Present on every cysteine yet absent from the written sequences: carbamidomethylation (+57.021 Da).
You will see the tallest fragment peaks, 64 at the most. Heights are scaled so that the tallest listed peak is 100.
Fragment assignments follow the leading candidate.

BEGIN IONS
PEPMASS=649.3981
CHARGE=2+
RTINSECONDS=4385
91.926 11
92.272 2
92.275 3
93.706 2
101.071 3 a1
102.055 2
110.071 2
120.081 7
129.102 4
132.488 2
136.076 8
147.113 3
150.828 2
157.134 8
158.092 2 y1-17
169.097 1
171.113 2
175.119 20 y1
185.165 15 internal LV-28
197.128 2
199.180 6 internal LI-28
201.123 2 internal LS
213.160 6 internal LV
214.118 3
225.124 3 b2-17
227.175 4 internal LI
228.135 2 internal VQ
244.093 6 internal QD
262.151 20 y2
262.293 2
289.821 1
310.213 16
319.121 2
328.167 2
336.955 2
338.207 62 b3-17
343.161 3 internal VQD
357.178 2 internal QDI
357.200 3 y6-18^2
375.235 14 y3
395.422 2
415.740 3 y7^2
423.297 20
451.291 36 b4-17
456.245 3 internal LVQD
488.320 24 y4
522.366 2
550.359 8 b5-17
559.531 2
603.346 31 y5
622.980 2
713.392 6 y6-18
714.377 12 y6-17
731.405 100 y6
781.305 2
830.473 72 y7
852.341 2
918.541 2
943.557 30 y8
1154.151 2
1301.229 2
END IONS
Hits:
#1 QLILVQDILSR [99%]
Precursor mass error: +3.9 ppm
Backbone bonds with an ion: 8 of 10
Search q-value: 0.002
Protein match: Triosephosphate isomerase (tpiA, B5Y8I1)
Position in protein: 143-153
Precursor neutral mass: 1296.782 Da
Order not shown by the fragments: Q1-I3

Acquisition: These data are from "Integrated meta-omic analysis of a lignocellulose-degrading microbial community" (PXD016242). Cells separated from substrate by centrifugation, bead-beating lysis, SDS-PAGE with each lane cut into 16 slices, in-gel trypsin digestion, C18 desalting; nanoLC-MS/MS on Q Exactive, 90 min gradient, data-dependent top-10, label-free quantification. The sample was digested using trypsin. Fragmentation: HCD; instrument: Q Exactive.